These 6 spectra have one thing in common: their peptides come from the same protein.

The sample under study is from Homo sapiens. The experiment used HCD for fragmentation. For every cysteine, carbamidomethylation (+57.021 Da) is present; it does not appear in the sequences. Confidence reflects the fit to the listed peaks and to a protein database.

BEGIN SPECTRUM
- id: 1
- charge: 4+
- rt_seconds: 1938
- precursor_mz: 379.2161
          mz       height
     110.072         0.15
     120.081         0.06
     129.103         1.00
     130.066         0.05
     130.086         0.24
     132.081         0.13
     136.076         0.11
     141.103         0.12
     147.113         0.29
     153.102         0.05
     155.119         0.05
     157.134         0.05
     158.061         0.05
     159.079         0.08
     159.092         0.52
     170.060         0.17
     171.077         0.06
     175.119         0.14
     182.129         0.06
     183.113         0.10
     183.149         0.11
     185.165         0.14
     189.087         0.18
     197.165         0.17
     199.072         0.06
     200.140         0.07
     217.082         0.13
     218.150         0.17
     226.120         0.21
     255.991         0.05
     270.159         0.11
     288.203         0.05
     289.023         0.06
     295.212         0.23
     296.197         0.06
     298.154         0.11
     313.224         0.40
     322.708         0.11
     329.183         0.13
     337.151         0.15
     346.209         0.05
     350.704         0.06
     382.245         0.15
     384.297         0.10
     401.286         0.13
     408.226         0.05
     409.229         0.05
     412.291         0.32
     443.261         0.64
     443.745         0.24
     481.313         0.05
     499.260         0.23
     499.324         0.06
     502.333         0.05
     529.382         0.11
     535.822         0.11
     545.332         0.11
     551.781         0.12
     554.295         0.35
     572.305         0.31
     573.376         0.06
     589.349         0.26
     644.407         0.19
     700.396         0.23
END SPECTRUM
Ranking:
#1 KALVSEWKEPQAK - 0.99
What each peak is: {"147.113": "y1", "218.150": "y2", "346.209": "y3", "443.261": "y4", "572.305": "y5", "700.396": "y6", "350.704": "y6++", "443.745": "y7++", "551.781": "y9++", "200.140": "b2", "313.224": "b3", "412.291": "b4", "499.324": "b5", "129.103": "y1-H2O", "130.086": "y1-NH3", "329.183": "y3-NH3", "554.295": "y5-H2O", "499.260": "y8-H2O++", "182.129": "b2-H2O", "183.113": "b2-NH3", "295.212": "b3-H2O", "296.197": "b3-NH3", "481.313": "b5-H2O", "384.297": "a4", "189.087": "internal SE-CO", "199.072": "internal SE-H2O", "217.082": "internal SE", "226.120": "internal PQ", "159.092": "Imm-W"}

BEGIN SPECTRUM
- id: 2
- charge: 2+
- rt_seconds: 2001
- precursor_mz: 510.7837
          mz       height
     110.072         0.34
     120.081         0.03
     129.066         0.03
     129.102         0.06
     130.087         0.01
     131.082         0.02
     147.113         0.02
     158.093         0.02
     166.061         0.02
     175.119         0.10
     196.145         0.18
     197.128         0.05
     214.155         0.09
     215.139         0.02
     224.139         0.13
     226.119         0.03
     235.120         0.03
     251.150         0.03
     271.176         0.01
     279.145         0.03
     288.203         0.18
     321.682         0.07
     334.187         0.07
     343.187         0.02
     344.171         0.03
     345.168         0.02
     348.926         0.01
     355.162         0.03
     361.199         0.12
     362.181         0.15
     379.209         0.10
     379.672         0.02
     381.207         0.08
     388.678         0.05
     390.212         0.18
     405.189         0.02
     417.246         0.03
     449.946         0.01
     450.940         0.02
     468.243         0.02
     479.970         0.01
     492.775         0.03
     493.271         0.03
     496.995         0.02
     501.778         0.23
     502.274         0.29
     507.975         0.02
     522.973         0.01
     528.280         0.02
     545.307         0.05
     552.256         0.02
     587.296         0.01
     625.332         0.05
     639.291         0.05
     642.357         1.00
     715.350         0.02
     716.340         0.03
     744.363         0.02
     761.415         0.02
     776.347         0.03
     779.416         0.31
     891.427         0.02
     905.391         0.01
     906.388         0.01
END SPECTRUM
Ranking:
#1 QIHPQELR - 0.99
What each peak is: {"175.119": "y1", "288.203": "y2", "417.246": "y3", "545.307": "y4", "642.357": "y5", "321.682": "y5++", "779.416": "y6", "390.212": "y6++", "379.209": "b3", "158.093": "y1-NH3", "271.176": "y2-NH3", "528.280": "y4-NH3", "625.332": "y5-NH3", "381.207": "y6-H2O++", "224.139": "b2-H2O", "361.199": "b3-H2O", "362.181": "b3-NH3", "587.296": "b5-NH3", "715.350": "b6-H2O", "716.340": "b6-NH3", "214.155": "a2", "501.778": "prec-H2O++", "502.274": "prec-NH3++", "226.119": "internal PQ", "235.120": "internal HP", "251.150": "internal IH", "355.162": "internal PQE", "468.243": "internal PQEL", "110.072": "Imm-H"}

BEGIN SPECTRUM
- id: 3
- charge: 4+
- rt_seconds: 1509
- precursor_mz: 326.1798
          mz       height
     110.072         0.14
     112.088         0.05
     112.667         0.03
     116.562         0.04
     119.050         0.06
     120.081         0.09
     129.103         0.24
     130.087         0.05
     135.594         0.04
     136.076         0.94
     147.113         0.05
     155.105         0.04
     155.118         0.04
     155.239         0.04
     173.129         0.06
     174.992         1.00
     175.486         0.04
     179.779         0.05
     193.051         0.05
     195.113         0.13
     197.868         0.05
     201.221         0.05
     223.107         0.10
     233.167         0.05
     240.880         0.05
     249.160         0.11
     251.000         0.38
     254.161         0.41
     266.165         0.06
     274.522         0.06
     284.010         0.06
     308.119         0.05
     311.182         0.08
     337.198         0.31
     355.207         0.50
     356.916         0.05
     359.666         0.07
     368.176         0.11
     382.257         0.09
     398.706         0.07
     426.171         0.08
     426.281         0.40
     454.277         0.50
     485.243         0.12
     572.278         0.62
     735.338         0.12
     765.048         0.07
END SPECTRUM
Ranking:
#1 RPTVIYSSNHK - 0.99
What each peak is: {"147.113": "y1", "485.243": "y4", "572.278": "y5", "735.338": "y6", "368.176": "y6++", "254.161": "b2", "355.207": "b3", "454.277": "b4", "129.103": "y1-H2O", "130.087": "y1-NH3", "359.666": "y6-NH3++", "337.198": "b3-H2O", "426.281": "a4", "426.171": "internal SSNH", "110.072": "Imm-H", "112.088": "Imm-R-NH3", "136.076": "Imm-Y"}

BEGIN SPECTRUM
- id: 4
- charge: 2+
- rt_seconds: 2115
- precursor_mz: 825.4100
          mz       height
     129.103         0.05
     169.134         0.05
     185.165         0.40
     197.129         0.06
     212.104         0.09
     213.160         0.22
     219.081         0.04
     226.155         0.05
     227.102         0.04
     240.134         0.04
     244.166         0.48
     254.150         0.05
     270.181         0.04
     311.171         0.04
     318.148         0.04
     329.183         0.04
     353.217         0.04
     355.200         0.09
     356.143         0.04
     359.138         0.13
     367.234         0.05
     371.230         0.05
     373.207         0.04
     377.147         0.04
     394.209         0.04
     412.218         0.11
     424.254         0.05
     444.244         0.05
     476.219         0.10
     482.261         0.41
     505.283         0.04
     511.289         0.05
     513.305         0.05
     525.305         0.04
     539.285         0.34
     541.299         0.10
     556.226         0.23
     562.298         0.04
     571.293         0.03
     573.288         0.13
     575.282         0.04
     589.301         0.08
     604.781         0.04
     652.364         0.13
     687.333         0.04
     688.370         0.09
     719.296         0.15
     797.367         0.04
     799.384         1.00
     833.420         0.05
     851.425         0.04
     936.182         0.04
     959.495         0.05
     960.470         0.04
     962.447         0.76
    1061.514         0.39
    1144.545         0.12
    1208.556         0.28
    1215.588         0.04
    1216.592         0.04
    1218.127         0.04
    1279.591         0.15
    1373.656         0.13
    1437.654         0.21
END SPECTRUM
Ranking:
#1 IVGTAM[Oxidation]VYPEEAEPK - 0.99
What each peak is: {"244.166": "y2", "373.207": "y3", "444.244": "y4", "573.288": "y5", "799.384": "y7", "962.447": "y8", "1061.514": "y9", "1208.556": "y10", "604.781": "y10++", "1279.591": "y11", "1437.654": "y13", "213.160": "b2", "270.181": "b3", "371.230": "b4", "589.301": "b6", "688.370": "b7", "851.425": "b8", "129.103": "y1-H2O", "226.155": "y2-H2O", "355.200": "y3-H2O", "1144.545": "y10-CH4SO", "1215.588": "y11-CH4SO", "1373.656": "y13-CH4SO", "353.217": "b4-H2O", "424.254": "b5-H2O", "525.305": "b6-CH4SO", "571.293": "b6-H2O", "833.420": "b8-H2O", "185.165": "a2", "219.081": "internal AM[Oxidation]", "227.102": "internal PE", "318.148": "internal AM[Oxidation]V", "329.183": "internal VGTA", "356.143": "internal PEE", "377.147": "internal GTAM[Oxidation]", "556.226": "internal PEEAE", "1216.592": "y11-CH4SO iso1"}

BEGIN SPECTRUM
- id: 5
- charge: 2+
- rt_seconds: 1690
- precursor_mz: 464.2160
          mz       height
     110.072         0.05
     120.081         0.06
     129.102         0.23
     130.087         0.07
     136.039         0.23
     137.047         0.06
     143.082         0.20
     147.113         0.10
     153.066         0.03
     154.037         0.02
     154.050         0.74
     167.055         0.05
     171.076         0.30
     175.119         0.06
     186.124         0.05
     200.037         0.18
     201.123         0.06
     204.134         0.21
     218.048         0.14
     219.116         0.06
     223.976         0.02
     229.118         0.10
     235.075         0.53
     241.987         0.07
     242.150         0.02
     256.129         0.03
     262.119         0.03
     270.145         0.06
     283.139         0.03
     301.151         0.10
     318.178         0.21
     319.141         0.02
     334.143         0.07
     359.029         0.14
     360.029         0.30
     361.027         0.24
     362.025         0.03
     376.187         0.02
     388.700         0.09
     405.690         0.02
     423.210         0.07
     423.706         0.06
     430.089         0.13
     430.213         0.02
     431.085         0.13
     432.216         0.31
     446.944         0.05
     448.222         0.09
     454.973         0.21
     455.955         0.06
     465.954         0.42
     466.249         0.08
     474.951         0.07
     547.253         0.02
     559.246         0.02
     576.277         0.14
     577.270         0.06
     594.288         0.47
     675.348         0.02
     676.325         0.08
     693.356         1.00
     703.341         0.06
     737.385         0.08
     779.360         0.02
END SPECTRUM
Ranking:
#1 SM[Oxidation]VEFNGK - 0.99
What each peak is: {"147.113": "y1", "204.134": "y2", "318.178": "y3", "594.288": "y5", "693.356": "y6", "235.075": "b2", "334.143": "b3", "129.102": "y1-H2O", "130.087": "y1-NH3", "186.124": "y2-H2O", "301.151": "y3-NH3", "448.222": "y4-NH3", "576.277": "y5-H2O", "675.348": "y6-H2O", "676.325": "y6-NH3", "171.076": "b2-CH4SO", "270.145": "b3-CH4SO", "432.216": "prec-CH4SO++", "319.141": "internal FNG", "376.187": "internal VEF", "120.081": "Imm-F"}

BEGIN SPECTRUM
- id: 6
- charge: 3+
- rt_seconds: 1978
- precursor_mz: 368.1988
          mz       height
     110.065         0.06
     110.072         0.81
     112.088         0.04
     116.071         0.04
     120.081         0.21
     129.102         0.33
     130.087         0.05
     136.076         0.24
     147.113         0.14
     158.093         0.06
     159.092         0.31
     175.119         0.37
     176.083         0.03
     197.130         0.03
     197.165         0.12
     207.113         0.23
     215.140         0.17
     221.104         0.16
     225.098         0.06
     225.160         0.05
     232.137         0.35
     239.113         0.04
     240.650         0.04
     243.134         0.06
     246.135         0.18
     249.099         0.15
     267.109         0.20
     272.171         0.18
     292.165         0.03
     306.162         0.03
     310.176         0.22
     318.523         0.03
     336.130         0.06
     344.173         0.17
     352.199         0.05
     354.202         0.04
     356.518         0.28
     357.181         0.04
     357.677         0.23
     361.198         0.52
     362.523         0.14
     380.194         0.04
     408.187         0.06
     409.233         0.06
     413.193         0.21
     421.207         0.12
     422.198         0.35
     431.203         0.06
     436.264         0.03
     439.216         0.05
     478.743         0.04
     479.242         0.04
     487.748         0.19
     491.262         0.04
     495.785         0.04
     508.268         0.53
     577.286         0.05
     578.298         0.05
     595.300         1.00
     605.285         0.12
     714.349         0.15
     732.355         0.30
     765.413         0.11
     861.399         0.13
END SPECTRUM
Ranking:
#1 KIEHSFWR - 0.99
What each peak is: {"175.119": "y1", "361.198": "y2", "508.268": "y3", "595.300": "y4", "732.355": "y5", "861.399": "y6", "431.203": "y6++", "487.748": "y7++", "158.093": "y1-NH3", "344.173": "y2-NH3", "577.286": "y4-H2O", "714.349": "y5-H2O", "357.677": "y5-H2O++", "422.198": "y6-H2O++", "478.743": "y7-H2O++", "225.160": "b2-NH3", "354.202": "b3-NH3", "491.262": "b4-NH3", "246.135": "b4-NH3++", "578.298": "b5-NH3", "362.523": "prec-NH3+++", "215.140": "internal IE-CO", "225.098": "internal HS", "239.113": "internal EH-CO", "243.134": "internal IE", "249.099": "internal EH-H2O", "267.109": "internal EH", "380.194": "internal IEH", "110.072": "Imm-H", "112.088": "Imm-R-NH3", "120.081": "Imm-F", "159.092": "Imm-W", "479.242": "y7-H2O++ iso1"}

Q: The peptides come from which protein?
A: DNA damage-binding protein 1 (DDB1, Q16531).

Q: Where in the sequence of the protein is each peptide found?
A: KALVSEWKEPQAK (484-496), QIHPQELR (520-527), RPTVIYSSNHK (655-665), IVGTAMVYPEEAEPK (830-844), SMVEFNGK (872-879), KIEHSFWR (1067-1074).

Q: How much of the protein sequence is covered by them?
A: They account for 63 of the protein's 1140 residues (6%).